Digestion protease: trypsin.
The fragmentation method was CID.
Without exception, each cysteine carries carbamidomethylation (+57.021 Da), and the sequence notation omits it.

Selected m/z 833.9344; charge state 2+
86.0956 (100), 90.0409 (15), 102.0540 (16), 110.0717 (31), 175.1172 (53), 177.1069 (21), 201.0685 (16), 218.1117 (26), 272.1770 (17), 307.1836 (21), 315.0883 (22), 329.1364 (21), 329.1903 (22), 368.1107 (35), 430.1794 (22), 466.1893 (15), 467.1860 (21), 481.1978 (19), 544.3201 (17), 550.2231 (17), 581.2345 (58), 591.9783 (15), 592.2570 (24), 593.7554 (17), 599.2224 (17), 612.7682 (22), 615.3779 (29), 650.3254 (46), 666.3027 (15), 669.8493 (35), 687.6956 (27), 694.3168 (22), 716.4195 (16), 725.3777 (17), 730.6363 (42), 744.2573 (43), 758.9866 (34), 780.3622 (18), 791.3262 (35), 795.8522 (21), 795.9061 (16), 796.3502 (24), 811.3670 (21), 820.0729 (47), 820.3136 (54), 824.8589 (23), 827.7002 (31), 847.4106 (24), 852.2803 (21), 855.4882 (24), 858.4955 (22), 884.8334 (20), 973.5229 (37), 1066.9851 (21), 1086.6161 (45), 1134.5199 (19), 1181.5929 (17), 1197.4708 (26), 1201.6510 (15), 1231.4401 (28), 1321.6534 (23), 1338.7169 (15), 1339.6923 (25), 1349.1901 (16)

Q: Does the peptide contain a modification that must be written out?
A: The answer is yes: acetylation on the N-terminus.

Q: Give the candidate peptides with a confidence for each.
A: (ac)-SAQHDIDAATVEVIR
Match confidence: fairly high
Other contenders: none in contention

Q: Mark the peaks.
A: [(86.0956, "imm. L/I"), (102.0540, "a1"), (110.0717, "imm. H"), (175.1172, "y1"), (481.1978, "internal HDID"), (581.2345, "b5"), (615.3779, "y5"), (669.8493, "y12++"), (694.3168, "b6"), (716.4195, "y6"), (725.3777, "y13-NH3++"), (791.3262, "b7-H2O"), (858.4955, "y8"), (973.5229, "y9"), (1086.6161, "y10"), (1134.5199, "b11-NH3"), (1201.6510, "y11"), (1321.6534, "y12-NH3"), (1338.7169, "y12")]

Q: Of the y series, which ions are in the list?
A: y1, y5, y6, y8, y9, y10, y11 and y12.

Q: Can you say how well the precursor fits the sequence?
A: Taking 833.9234 as the calculated m/z, the error equals +13.2 ppm.

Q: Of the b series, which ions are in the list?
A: b5 and b6.